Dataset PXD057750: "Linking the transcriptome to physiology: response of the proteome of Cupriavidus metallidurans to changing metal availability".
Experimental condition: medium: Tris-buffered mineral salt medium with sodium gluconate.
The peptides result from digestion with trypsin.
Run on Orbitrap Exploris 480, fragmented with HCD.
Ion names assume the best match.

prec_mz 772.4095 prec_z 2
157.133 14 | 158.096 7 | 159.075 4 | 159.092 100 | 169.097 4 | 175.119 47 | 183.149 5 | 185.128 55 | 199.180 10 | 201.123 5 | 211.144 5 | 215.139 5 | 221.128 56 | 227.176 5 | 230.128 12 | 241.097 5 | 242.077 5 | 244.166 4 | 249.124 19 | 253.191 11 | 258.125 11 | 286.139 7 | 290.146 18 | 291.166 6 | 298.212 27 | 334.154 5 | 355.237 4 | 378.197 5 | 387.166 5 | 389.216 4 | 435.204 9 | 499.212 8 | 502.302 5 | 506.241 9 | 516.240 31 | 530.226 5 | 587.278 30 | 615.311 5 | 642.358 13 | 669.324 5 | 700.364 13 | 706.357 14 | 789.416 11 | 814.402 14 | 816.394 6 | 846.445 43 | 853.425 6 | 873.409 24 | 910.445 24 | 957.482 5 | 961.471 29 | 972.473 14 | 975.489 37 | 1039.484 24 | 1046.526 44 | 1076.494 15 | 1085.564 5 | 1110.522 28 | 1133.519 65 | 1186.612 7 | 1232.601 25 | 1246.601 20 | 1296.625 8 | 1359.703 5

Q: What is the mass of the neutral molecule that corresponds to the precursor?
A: 1542.804 Da, the result of (m/z minus 1.00728) times 2.

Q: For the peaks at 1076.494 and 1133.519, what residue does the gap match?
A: Subtraction gives 57.025, which matches the residue mass of glycine (G) (57.021).

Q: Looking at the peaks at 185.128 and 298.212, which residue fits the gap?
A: The observed gap, 113.084, agrees with the residue mass of leucine or isoleucine (L/I), 113.084.

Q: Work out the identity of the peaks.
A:
| m/z | ion |
|---|---|
| 175.119 | y1+ |
| 290.146 | y2+ |
| 516.240 | y4+ |
| 587.278 | y5+ |
| 700.364 | y6+ |
| 814.402 | y7+ |
| 961.471 | y8+ |
| 1076.494 | y9+ |
| 1133.519 | y10+ |
| 1246.601 | y11+ |
| 185.128 | b2+ |
| 298.212 | b3+ |
| 499.212 | y4-NH3+ |
| 157.133 | a2+ |
| 286.139 | internal LGD |

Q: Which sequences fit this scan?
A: LALLGDFNIAPEDR (99%)
Further peaks fit a co-eluting peptide: TFWAEGFGM[Oxidation]LVDR (2+, m/z 772.86): b2+ 249.124, y3+ 389.216, b3+ 435.204, b4+ 506.241, y6+ 706.357, y7+ 853.425, y8+ 910.445, y9+ 1039.484, y10+ 1110.522